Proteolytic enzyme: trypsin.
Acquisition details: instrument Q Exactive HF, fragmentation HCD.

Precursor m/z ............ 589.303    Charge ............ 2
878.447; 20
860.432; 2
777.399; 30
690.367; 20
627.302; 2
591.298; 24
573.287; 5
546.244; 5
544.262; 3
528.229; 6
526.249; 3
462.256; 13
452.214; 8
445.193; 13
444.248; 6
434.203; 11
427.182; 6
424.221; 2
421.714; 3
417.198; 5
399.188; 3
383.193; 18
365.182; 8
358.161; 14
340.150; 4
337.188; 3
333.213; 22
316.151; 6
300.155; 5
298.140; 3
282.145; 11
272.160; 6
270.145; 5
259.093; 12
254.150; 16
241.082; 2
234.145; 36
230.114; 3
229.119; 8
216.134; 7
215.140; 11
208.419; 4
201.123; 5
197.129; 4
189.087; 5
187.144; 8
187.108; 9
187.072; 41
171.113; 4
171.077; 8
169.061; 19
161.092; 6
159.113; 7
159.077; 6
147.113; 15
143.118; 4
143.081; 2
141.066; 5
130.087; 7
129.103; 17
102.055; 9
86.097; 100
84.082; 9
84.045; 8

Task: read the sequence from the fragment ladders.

Taking the precursor at m/z 589.303 with its charge of 2+, we get a neutral mass of 1176.591 Da.

Here is the y series, read from the C-terminus and starting from water plus a proton (19.018):
y1 147.113: +128.095 = K
y2 234.145: +87.032 = S
y3 333.213: +99.068 = V
y4 462.256: +129.043 = E
y5 591.298: +129.042 = E
y6 690.367: +99.069 = V
y7 777.399: +87.032 = S
y8 878.447: +101.048 = T
The last y ion falls 299.15 short of MH+, which corresponds to a gap that fits L/I + W (order open)

From a start of one proton (1.007), the b ions read from the N-terminal end:
b? 187.072: +186.065 = a gap that fits W, or A + D, or E + G (order open)
b? 300.155: +113.083 = L/I

What the steps support is [186.065 Da]LTSVEEVSK; they leave the rest open. Read L as L or I.

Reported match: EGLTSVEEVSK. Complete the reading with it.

186.065 = EG (calculated 186.064)
Its calculated mass is 1176.587 Da, and the precursor gives 1176.591.

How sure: 99%
Peak annotations: immonium E-H2O at 84.045; immonium K-NH3 at 84.082; immonium L/I at 86.097; a1+ at 102.055; y1-H2O+ at 129.103; y1-NH3+ at 130.087; internal GL-CO at 143.118; y1+ at 147.113; a2+ at 159.077; internal SV-CO at 159.113; internal TS-CO at 161.092; b2-H2O+ at 169.061; internal TS-H2O at 171.077; internal GL at 171.113; b2+ at 187.072; internal SV at 187.108; internal LT-CO at 187.144; internal TS at 189.087; internal LT-H2O at 197.129; internal VE-CO at 201.123; internal LT at 215.140; y2-H2O+ at 216.134; internal VE at 229.119; y2+ at 234.145; internal EE-H2O at 241.082; internal EE at 259.093; a3+ at 272.160; b3-H2O+ at 282.145; internal SVE-H2O at 298.140; b3+ at 300.155; internal SVE at 316.151; y3+ at 333.213; internal VEE-H2O at 340.150; internal VEE at 358.161; b4-H2O+ at 383.193; internal TSVE at 417.198; y4-H2O+ at 444.248; internal SVEE at 445.193; y4+ at 462.256; y5-H2O+ at 573.287; y5+ at 591.298; y6+ at 690.367; y7+ at 777.399; y8-H2O+ at 860.432; y8+ at 878.447